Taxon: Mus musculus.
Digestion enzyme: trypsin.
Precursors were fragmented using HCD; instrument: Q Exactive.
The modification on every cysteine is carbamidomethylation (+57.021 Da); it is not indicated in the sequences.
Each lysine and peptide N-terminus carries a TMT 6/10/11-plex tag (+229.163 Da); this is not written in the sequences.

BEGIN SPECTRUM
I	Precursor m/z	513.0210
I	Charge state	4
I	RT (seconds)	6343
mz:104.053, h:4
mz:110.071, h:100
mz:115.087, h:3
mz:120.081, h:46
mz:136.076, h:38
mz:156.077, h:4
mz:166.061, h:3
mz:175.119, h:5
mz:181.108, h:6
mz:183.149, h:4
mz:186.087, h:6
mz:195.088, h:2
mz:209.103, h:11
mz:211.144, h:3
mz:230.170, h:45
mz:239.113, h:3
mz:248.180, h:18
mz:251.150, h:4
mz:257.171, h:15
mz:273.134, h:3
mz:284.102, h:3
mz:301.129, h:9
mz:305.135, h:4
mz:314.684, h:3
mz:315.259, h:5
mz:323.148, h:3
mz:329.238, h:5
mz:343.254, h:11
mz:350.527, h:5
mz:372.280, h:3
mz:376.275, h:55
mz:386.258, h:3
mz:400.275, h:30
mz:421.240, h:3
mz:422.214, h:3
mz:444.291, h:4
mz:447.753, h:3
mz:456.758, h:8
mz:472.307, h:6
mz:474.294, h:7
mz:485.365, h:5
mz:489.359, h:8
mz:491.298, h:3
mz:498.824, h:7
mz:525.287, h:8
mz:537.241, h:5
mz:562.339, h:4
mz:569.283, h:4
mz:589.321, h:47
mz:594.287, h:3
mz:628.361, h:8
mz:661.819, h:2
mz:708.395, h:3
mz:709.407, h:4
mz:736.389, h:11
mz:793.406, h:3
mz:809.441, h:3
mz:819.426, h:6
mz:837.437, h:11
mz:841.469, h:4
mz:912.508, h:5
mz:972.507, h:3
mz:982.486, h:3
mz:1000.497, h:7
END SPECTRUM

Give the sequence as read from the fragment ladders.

A precursor at m/z 513.0210 with charge 4+ means a neutral mass of 2048.055 Da.

With water plus a proton (19.018) as the starting point, the y ladder from the C-terminus reads:
y1 376.275: +357.257 = K(+229.16)
y3 628.361: +252.086 = a gap that could be D + H
y5 841.469: +213.108 = a gap that could be G + R, or N + V
y6 912.508: +71.039 = A
Subtracting the last y ion from MH+: 1136.55 = a gap, not read here

The b series is read from the N-terminus and starts from a proton (1.007):
b1 343.254: +342.247 = L/I with the terminal +229.16
b2 474.294: +131.040 = M
b3 589.321: +115.027 = D
b4 736.389: +147.068 = F
b5 837.437: +101.048 = T
b6 1000.497: +163.060 = Y

b 1000.497 plus y 912.508 differs from the neutral mass plus two protons by 137.06 = H

The steps fix LMDFTYHA(213.108 Da)(252.086 Da)K, where a mass stands for residues that they leave open. L stands for leucine or isoleucine, which have the same mass.

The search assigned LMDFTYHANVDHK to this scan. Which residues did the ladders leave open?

- NV: calculated 213.111, observed 213.108
- DH: calculated 252.086, observed 252.086
Calculated mass 2048.056 Da; observed 2048.055 Da.

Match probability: 99%
Fragment assignments: 376.28 y1, 257.17 y2++, 628.36 y3, 314.68 y3++, 841.47 y5, 421.24 y5++, 912.51 y6, 456.76 y6++, 525.29 y7++, 350.53 y7+++, 343.25 b1, 474.29 b2, 589.32 b3, 736.39 b4, 837.44 b5, 1000.50 b6, 569.28 b7++, 661.82 b9++, 447.75 y6-H2O++, 819.43 b5-H2O, 982.49 b6-H2O, 315.26 a1, 708.40 a4, 809.44 a5, 972.51 a6, 181.11 int HA-CO, 186.09 int AN, 209.10 int HA, 273.13 int YH-CO, 301.13 int YH, 323.15 int HAN, 422.21 int HANV, 104.05 M immonium, 110.07 H immonium, 120.08 F immonium, 136.08 Y immonium, 230.17 whole tag